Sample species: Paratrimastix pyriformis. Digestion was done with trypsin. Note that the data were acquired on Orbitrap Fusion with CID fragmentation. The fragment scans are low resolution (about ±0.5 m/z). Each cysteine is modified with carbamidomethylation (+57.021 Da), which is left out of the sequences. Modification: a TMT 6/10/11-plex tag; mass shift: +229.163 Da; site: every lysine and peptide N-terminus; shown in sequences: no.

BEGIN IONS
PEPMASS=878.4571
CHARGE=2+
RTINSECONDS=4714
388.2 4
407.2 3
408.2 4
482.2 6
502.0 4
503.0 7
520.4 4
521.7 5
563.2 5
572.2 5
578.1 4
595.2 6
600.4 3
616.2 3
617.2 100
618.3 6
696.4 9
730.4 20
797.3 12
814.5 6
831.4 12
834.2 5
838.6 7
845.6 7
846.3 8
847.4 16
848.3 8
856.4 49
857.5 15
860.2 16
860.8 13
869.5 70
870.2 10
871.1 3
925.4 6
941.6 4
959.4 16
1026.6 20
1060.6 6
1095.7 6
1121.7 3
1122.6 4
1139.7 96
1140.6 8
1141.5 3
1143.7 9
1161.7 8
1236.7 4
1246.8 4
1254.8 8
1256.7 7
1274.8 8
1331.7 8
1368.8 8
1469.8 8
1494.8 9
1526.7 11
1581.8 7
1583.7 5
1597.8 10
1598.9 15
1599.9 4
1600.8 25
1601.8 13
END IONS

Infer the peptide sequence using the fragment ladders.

The 2+ precursor at m/z 878.4571 corresponds to a neutral mass of 1754.900 Da.

Starting from water plus a proton (19.018), the y series reads from the C-terminus:
y 482.2: +463.2 = an unread stretch
y 595.2: +113.0 = L/I
y 696.4: +101.2 = T
y 797.3: +100.9 = T
y 925.4: +128.1 = Q
y 1026.6: +101.2 = T
y 1139.7: +113.1 = L/I
y 1254.8: +115.1 = D
y 1368.8: +114.0 = N
y 1469.8: +101.0 = T
Final y -> MH+: 286.1 = G with the terminal +229.16

For the b series, read from the N-terminus and start from a proton (1.007):
b2 388.2: +387.2 = tentatively A + S, or G + T, after taking off the terminal +229.16, order unknown
b4 617.2: +229.0 = tentatively D + N, or Q + T, order unknown
b5 730.4: +113.2 = L/I
b6 831.4: +101.0 = T
b7 959.4: +128.0 = Q
b8 1060.6: +101.2 = T
b9 1161.7: +101.1 = T
b10 1274.8: +113.1 = L/I
b11 1331.7: +56.9 = G
b12 1494.8: +163.1 = Y
b13 1581.8: +87.0 = S
Interval from the last b ion to the full peptide (MH+ less H2O): 156.1 = R

The matched sequence, GTNDLTQTTLGYSR, has a theoretical mass of 1754.900 Da. The masses do not tell L from I, so that choice is not read from the ladders.

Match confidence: near certain, 99%
Annotation:
| m/z | ion |
|---|---|
| 617.2 | b4 |
| 1139.7 | y10 |
| 869.5 | precursor-H2O++ |
| 1026.6 | y9 |
| 730.4 | b5 |
| 959.4 | b7 |
| 831.4 | b6 |
| 797.3 | y7 |
| 1143.7 | b9-H2O |
| 1494.8 | b12 |
| 696.4 | y6 |
| 1274.8 | b10 |
| 1469.8 | y13 |
| 1161.7 | b9 |
| 1254.8 | y11 |
| 1331.7 | b11 |
| 1140.6 | y10 13C |
| 1368.8 | y12 |
| 1256.7 | b10-H2O |
| 1581.8 | b13 |
| 925.4 | y8 |
| 482.2 | y4 |
| 1060.6 | b8 |
| 814.5 | b6-NH3 |
| 595.2 | y5 |
| 618.3 | b4 13C |
| 388.2 | b2 |
| 408.2 | y3-NH3 |
| 1122.6 | y10-NH3 |
| 941.6 | b7-H2O |
| 1236.7 | y11-H2O |
| 407.2 | y3-H2O |
| 600.4 | b4-NH3 |
| 1121.7 | y10-H2O |